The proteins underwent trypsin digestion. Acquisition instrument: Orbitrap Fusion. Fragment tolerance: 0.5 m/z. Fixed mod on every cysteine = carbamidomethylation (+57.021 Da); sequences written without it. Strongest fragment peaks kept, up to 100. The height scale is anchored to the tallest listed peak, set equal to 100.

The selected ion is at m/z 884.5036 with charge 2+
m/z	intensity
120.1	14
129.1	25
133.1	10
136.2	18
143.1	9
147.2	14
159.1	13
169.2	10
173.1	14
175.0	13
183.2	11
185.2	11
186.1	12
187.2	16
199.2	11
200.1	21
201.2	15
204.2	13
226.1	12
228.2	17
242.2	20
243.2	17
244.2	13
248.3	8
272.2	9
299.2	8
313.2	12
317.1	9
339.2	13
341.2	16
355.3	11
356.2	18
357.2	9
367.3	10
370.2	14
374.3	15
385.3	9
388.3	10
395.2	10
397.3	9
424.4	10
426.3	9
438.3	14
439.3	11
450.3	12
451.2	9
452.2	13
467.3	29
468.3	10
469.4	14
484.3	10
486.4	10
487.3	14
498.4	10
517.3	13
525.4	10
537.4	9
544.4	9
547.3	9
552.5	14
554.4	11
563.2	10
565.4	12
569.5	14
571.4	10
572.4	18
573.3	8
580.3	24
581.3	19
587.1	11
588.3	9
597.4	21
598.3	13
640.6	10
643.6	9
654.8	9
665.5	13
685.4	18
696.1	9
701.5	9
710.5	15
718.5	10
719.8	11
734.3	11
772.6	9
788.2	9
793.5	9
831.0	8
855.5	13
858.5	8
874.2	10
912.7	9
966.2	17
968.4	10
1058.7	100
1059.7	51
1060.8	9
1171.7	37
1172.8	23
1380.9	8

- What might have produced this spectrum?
  GALQNIIPSSTGAAIAVGK
Match confidence: 99%
Other contenders: none close

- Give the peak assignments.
  y1 147.2, y2 204.2, y4 374.3, y5 487.3, y12 1058.7, y13 1171.7, b2 129.1, b3 242.2, b4 370.2, b5 484.3, b6 597.4, b7 710.5, y2-NH3 187.2, y5-H2O 469.4, y15-H2O 1380.9, b5-NH3 467.3, b6-NH3 580.3, a6 569.5, b5-NH3 13C 468.3, y12 13C 1059.7, y13 13C 1172.8

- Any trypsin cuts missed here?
  None.

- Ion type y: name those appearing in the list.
  y1, y2, y4, y5, y12 and y13.

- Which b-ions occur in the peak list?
  b2, b3, b4, b5, b6 and b7.